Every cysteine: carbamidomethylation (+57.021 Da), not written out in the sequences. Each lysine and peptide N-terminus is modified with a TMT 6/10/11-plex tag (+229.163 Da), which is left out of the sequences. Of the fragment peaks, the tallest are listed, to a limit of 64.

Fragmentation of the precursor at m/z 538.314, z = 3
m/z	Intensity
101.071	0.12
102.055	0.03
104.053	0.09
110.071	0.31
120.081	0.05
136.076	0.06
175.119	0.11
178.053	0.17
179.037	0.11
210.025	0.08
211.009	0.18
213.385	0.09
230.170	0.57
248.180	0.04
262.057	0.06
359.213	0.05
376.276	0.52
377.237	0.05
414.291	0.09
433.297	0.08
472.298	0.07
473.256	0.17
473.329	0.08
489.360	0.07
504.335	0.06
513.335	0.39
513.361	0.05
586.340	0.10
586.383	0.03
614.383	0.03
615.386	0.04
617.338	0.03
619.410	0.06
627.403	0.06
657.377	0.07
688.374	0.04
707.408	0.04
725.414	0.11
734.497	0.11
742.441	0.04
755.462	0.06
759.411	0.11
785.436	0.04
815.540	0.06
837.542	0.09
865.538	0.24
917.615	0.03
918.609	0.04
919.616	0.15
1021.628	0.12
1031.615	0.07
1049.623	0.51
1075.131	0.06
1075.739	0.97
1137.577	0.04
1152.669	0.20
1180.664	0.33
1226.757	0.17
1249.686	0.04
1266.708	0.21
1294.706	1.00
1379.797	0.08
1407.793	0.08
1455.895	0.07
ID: ALVNQVAATVQNR
Estimated confidence: 99%
Mods: only the fixed ones | Formula: C66[13C]4H122N21[15N]O21 | Monoisotopic mass: 1611.9259 Da | Bond coverage: 8 of 12 | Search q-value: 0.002 | Source protein: Probable ATP-dependent RNA helicase DDX60 (DDX60, Q8IY21) | Residues: 819-831 | Taxon: Homo sapiens | Neutral mass: 1611.920 Da
Marked peaks: [(101.071, "imm. Q"), (175.119, "y1"), (230.170, "cleaved tag"), (414.291, "b2"), (513.361, "b3"), (617.338, "y5"), (627.403, "b4"), (688.374, "y6"), (755.462, "b5"), (759.411, "y7")]

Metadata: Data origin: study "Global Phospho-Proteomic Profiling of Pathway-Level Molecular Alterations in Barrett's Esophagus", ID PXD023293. The sample is from Homo sapiens. The sample: material: esophageal biopsy; multiplexed: Barrett's esophagus, paired adjacent normal and non-Barrett's control biopsies. Digested with trypsin. Instrument for these spectra: Q Exactive HF-X. Fragments with a clear isotope pattern were recalculated as singly charged ions.